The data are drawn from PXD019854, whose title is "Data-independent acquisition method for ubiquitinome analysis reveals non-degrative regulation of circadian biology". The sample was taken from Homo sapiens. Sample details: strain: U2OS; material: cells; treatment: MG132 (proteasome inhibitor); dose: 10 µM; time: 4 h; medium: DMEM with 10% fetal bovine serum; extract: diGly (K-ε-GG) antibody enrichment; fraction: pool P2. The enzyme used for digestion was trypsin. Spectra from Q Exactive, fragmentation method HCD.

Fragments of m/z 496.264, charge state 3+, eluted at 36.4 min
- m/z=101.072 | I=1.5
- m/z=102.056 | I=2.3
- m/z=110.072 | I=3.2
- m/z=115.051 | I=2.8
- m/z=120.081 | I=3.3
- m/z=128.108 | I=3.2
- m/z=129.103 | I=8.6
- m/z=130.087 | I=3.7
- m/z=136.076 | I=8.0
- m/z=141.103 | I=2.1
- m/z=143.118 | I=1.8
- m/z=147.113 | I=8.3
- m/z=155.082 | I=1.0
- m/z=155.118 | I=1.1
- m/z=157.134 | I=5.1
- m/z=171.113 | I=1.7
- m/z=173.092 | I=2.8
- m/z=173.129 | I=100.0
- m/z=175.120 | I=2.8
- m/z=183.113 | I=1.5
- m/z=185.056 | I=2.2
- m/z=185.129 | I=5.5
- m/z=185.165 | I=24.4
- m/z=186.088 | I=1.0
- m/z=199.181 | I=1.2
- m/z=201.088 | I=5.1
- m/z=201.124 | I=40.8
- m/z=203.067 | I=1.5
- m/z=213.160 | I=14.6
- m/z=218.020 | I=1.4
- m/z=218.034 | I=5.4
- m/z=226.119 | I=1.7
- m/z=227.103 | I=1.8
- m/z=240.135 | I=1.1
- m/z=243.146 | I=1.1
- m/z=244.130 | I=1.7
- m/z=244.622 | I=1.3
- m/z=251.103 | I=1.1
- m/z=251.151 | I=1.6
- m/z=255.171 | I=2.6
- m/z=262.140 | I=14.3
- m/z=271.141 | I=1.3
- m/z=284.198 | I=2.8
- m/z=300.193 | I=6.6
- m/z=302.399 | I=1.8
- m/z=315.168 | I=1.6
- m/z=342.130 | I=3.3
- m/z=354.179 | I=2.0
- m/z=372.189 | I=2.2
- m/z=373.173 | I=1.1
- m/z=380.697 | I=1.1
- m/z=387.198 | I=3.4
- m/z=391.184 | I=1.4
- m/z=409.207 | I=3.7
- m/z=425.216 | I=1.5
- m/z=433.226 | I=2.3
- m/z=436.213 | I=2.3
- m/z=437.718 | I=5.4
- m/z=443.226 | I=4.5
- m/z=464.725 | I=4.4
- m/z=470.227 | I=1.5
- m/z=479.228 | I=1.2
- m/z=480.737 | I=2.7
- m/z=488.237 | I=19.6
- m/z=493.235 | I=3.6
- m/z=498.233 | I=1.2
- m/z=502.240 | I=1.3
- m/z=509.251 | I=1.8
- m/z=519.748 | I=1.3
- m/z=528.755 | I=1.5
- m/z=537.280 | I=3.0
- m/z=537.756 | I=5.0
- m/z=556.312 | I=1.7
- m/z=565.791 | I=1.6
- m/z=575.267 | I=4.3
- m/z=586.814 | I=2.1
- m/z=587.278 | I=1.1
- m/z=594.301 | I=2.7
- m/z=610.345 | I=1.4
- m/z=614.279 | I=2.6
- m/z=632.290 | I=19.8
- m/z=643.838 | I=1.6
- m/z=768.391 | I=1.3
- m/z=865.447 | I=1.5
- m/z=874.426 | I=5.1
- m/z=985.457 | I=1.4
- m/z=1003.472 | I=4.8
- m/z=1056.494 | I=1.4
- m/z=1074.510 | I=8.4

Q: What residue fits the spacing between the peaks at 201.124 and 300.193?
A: Measured gap 99.069 versus residue mass 99.068: a match to valine (V).

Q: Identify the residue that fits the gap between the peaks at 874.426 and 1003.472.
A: For a gap of 129.046, the match is glutamate (E), with residue mass 129.043.

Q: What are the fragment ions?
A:
y1	147.11
y2	262.14
y3	391.18
y4	488.24
y4++	244.62
y5	575.27
y6	632.29
y7	874.43
y7++	437.72
y8	1003.47
y8++	502.24
y9	1074.51
y9++	537.76
y10++	594.30
y11++	643.84
b2	201.12
b3	300.19
y1-H2O	129.10
y1-NH3	130.09
y2-H2O	244.13
y3-H2O	373.17
y4-H2O	470.23
y6-H2O	614.28
y8-H2O	985.46
y8-H2O++	493.24
y9-H2O	1056.49
y9-H2O++	528.76
b2-H2O	183.11
a2	173.13
LA-CO internal	157.13
AE-CO internal	173.09
LA internal	185.13
LV-CO internal	185.17
AE internal	201.09
LV internal	213.16
PE internal	227.10
VLA internal	284.20
PED internal	342.13
EK[GG]-H2O internal	354.18
EK[GG] internal	372.19
K[GG]GS internal	387.20
AEK[GG]-H2O internal	425.22
AEK[GG] internal	443.23
LAEK[GG] internal	556.31
Imm-E	102.06

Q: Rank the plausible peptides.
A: SLVLAEK[GG]GSPEDK, probability 99%

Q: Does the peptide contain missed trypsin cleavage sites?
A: None were missed.

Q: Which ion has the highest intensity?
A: At m/z 173.129 the ion is a2, which denotes the first 2 residues (SL), charge 1+, minus CO.

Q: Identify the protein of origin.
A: Midasin (MDN1, Q9NU22), residues 1490 to 1502.